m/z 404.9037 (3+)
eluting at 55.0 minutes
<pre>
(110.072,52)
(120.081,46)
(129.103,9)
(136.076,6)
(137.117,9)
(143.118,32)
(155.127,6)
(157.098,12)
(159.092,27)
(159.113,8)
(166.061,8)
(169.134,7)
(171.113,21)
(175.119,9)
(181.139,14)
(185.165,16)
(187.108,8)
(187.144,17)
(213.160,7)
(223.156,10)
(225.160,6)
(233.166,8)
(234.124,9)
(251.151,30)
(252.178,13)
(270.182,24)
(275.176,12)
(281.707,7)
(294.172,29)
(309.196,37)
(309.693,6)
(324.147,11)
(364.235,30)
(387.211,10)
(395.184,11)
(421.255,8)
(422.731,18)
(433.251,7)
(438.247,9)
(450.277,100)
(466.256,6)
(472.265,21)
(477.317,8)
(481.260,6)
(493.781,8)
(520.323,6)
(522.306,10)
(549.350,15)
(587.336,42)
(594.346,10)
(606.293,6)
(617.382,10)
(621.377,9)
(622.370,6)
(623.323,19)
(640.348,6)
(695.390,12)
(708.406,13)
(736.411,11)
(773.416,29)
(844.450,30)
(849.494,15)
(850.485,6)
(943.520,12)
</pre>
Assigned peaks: 450.277 is y4, 110.072 is H immonium, 587.336 is y5, 143.118 is int(GI-CO), 844.450 is y7, 773.416 is y6, 294.172 is y5^2+, 159.092 is W immonium, 270.182 is b3, 171.113 is int(GI), 472.265 is y8^2+, 422.731 is y7^2+, 185.165 is int(IV-CO), 181.139 is y1, 252.178 is y2, 157.098 is b2, 943.520 is y8, 395.184 is int(AWH), 324.147 is int(WH), 387.211 is y6^2+, 129.103 is a2, 433.251 is y4-NH3, 213.160 is int(IV)
Suggested sequence: VGIVAWHPTAR[+6.0201]
Posterior probability: 99%
Modifications: a heavy SILAC label on R11; Theoretical neutral mass: 1211.6871 Da; Mass error: +1.8 ppm; Cleavages seen: 8 of 10; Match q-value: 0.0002; Source protein: Coronin-1C (CORO1C, Q9ULV4); Species: Homo sapiens; Order taken from the database: V1-G2, P8-T9

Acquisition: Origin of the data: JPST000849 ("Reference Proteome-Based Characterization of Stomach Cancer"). The sample was obtained from Homo sapiens. Sample conditions: strain: SNU-1; material: cells; health: stomach cancer; fraction: fraction 7. Digestion was done with trypsin. The mass spectrometer used was Q Exactive, with HCD as the fragmentation method.